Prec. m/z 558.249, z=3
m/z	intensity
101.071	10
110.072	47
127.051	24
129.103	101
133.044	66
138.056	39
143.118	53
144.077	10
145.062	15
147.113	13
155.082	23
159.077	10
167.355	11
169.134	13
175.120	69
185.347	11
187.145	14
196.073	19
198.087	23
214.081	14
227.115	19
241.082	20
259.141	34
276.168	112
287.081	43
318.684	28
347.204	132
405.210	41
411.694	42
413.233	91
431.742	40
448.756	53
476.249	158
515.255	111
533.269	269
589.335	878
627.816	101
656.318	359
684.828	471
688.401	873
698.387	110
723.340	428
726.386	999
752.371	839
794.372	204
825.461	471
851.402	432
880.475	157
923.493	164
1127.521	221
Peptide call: GSC[+57.0215]GGGADDAHVIEATR, 99%
Share of listed intensity explained: 47%
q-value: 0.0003
Organism: Toxoplasma gondii
Precursor neutral mass: 1671.725 Da
Residues whose order the peaks leave open: G1-S2, G6-D9
Interpreted peaks: 589.335 is y5, 688.401 is y6, 684.828 is y14++, 825.461 is y7, 656.318 is y13++, 476.249 is y4, 347.204 is y3, 276.168 is y2, 627.816 is y12++, 413.233 is y7++, 175.120 is y1, 133.044 is imm. C(cam), 448.756 is y8++, 110.072 is imm. H, 287.081 is b3-H2O, 259.141 is y2-NH3, 127.051 is b2-H2O, 145.062 is b2

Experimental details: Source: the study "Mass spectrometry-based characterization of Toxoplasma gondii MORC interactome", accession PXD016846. Species listed for the study: Toxoplasma gondii RH and Toxoplasma gondii PRU. The study asks which proteins bind the Toxoplasma gondii MORC protein, a transcriptional repressor of sexual commitment. HA-Flag-tagged MORC was affinity purified from tachyzoites of two strains (RH and Pru, both lacking ku80), and the co-purified proteins were separated by gel and identified by tandem mass spectrometry. Experimental condition: genotype: HA-Flag-tagged MORC, ku80 knockout; material: parasite cell extract, affinity purified eluate gel band; treatment: anti-FLAG pull-down of MORC. Proteolytic enzyme: trypsin.